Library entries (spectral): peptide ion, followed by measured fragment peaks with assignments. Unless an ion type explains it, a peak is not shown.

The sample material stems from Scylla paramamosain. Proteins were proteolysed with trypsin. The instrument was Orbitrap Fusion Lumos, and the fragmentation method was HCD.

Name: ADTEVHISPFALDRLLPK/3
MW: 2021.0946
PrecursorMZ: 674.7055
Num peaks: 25
110.07 999 H immonium
120.08 205 F immonium
129.10 285 y(1)-H2O+
130.09 101 y(1)-NH3+
147.11 201 y(1)+
159.08 111 a(2)+
187.07 178 b(2)+
223.16 371 internal HI-CO
226.16 120 y(2)-H2O+
231.10 142 internal TE
237.13 205 internal VH
244.17 360 y(2)+
251.15 235 internal HI
270.11 188 b(3)-H2O+
288.12 118 b(3)+
316.17 93 internal PFA
366.18 95 internal EVH
399.15 158 b(4)-H2O+
467.23 92 internal TEVH
626.44 113 y(5)+
653.29 156 b(6)+
854.55 92 y(7)+
925.58 121 y(8)+
1169.71 116 y(10)+
1256.74 170 y(11)+
Assignment confidence: very strong

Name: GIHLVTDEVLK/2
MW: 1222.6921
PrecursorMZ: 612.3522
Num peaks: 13
110.07 999 H immonium
129.10 395 y(1)-H2O+
130.09 170 y(1)-NH3+
143.12 153 a(2)+
147.11 309 y(1)+
260.20 205 y(2)+
290.16 352 b(3)-H2O+
308.17 565 b(3)+
346.12 166 internal TDE
421.26 232 b(4)+
445.19 215 internal VTDE
803.45 193 y(7)+
865.44 165 b(8)+
Assignment confidence: very strong